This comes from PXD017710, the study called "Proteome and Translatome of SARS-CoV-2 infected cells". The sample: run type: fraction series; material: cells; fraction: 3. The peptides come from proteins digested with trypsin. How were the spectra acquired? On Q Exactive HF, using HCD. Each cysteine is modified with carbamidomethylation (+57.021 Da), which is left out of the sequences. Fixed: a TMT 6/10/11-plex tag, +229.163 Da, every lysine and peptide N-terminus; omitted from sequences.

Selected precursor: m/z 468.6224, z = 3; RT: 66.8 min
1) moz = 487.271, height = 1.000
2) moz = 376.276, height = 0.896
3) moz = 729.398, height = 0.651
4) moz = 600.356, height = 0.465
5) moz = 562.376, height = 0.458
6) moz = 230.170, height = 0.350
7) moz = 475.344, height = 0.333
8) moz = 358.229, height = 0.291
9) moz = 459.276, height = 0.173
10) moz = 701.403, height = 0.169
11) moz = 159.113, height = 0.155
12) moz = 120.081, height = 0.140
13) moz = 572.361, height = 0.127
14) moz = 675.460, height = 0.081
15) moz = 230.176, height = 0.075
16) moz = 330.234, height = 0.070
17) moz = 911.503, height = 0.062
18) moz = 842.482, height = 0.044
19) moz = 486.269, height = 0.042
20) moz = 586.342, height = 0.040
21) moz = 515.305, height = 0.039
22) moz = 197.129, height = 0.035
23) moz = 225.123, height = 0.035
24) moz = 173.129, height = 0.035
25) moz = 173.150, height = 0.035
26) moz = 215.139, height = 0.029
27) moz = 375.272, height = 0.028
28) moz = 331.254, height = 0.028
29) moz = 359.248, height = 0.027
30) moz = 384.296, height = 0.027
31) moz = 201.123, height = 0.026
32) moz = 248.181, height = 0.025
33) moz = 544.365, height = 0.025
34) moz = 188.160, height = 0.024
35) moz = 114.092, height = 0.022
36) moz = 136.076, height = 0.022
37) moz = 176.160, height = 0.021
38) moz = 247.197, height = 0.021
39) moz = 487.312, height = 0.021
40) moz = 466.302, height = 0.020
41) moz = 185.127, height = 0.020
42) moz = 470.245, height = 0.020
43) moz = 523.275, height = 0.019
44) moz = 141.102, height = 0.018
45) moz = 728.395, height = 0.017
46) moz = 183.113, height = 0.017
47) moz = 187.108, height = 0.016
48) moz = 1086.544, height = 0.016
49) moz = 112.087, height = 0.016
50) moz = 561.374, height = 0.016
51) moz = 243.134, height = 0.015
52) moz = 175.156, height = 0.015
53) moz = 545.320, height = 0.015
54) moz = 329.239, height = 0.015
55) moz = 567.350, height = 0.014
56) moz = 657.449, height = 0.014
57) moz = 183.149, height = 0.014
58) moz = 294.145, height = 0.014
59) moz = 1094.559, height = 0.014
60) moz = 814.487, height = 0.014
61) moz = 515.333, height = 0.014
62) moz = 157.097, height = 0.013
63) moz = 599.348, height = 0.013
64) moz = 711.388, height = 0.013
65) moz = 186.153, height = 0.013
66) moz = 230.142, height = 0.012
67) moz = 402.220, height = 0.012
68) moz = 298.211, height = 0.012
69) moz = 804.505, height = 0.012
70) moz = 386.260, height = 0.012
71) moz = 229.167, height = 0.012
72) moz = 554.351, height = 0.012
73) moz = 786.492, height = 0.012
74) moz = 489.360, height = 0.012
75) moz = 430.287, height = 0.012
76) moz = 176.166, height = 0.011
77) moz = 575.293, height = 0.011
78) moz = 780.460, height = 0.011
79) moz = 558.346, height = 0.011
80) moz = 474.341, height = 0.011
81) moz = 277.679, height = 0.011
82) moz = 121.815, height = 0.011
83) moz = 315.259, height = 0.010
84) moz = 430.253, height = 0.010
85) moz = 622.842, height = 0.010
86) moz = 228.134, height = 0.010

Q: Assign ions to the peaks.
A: y1 +K = 376.276 | y2 +V = 475.344 | y3 +S = 562.376 | y4 +L = 675.460 | y5 +E = 804.505 | b1 +Q = 358.229 | b2 +E = 487.271 | b3 +L = 600.356 | b4 +E = 729.398 | b5 +L = 842.482 | y1-NH3 = 359.248 | y3-H2O = 544.365 | y4-H2O = 657.449 | y5-H2O = 786.492 | y7-NH3++ = 515.305 | b2-NH3 = 470.245 | b4-H2O = 711.388 | b6-H2O = 911.503 | a1 = 330.234 | a2 = 459.276 | a3 = 572.361 | a4 = 701.403 | a5 = 814.487 | SV-CO internal = 159.113 | LS-CO internal = 173.129 | LS-H2O internal = 183.113 | SV internal = 187.108 | LS internal = 201.123 | EL-CO internal = 215.139 | EL-H2O internal = 225.123 | EL internal = 243.134 | intact tag = 230.170

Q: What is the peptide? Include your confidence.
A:
* QELELSVK 0.99

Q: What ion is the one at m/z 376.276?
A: m/z 376.276 is due to y1, that is, the last residue (K), charge 1+.

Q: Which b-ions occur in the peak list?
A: b1, b2, b3, b4 and b5.

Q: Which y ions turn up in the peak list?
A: y1, y2, y3, y4 and y5.